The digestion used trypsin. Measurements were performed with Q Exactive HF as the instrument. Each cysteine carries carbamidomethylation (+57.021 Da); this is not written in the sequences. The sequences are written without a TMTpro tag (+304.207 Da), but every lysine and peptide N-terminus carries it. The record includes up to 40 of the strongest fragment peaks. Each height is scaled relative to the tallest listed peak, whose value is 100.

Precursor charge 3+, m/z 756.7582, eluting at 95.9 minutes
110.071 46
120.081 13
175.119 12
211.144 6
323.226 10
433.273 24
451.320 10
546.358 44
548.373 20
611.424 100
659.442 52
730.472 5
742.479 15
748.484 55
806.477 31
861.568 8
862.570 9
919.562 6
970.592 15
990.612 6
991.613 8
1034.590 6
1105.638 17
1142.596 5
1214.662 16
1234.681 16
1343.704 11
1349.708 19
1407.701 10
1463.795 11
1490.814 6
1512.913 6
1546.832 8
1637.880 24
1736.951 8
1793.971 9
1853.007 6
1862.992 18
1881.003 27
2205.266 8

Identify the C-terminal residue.
Arginine, R.

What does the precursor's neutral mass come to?
The neutral mass is 2267.253 Da, from (m/z − 1.00728) × 3.

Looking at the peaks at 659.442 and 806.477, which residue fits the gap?
Delta = 147.035; match: methionine (M) with oxidation (residue mass 147.035).

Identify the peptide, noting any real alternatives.
QLLM(ox)LDEDEIHPLLIR
Chance of being right: 99%

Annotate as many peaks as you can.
[(110.07, "imm H"), (175.12, "y1"), (211.14, "internal-PL"), (433.27, "b1"), (546.36, "b2"), (611.42, "y5"), (659.44, "b3"), (742.48, "b4-64"), (748.48, "y6"), (806.48, "b4"), (861.57, "y7"), (919.56, "b5"), (970.59, "b6-64"), (990.61, "y8"), (1034.59, "b6"), (1105.64, "y9"), (1214.66, "b8-64"), (1234.68, "y10"), (1343.70, "b9-64"), (1349.71, "y11"), (1407.70, "b9")]

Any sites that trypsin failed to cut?
There are none.